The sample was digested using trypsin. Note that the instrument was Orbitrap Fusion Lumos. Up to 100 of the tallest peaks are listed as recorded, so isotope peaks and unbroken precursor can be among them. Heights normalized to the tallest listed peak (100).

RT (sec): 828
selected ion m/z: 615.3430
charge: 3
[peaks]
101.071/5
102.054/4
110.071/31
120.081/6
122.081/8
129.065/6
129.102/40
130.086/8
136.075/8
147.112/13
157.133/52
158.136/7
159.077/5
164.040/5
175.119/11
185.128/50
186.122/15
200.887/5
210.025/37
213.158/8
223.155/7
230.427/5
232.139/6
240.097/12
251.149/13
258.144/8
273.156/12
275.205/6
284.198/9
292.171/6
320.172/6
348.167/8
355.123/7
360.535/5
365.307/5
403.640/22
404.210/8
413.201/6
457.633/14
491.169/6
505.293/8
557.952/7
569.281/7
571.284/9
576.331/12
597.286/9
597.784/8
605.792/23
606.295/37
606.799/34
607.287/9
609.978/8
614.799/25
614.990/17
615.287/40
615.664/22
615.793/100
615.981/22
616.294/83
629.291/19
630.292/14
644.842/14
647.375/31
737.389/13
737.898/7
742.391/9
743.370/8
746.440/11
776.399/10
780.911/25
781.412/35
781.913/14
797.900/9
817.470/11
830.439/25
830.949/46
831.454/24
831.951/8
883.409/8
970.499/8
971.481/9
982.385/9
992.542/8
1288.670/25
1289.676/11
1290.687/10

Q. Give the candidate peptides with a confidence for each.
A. ALVSGKPAESSAVAATEKK
Chance of being right: 99%

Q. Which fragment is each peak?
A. imm E = 102.054, y1-H2O = 129.102, y1-NH3 = 130.086, y1 = 147.112, a2 = 157.133, a2 iso1 = 158.136, b2 = 185.128, SAV internal = 258.144, SGK internal = 273.156, y2 = 275.205, b3 = 284.198, y4 = 505.293, y5 = 576.331, y13++ = 644.842, y6 = 647.375, y15++ = 737.389, y7 = 746.440, b17-H2O++ = 776.399, y16++ = 780.911, y16++ iso1 = 781.412, y16++ iso2 = 781.913, y8 = 817.470, y17++ = 830.439, y13 = 1288.670, y13 iso1 = 1289.676, y13 iso2 = 1290.687

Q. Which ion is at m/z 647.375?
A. The peak at m/z 647.375 is assigned to y6, which represents the last 6 residues (AATEKK), charge 1+.

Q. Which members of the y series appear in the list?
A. y1, y2, y4, y5, y6, y7, y8, y13, y15, y16 and y17.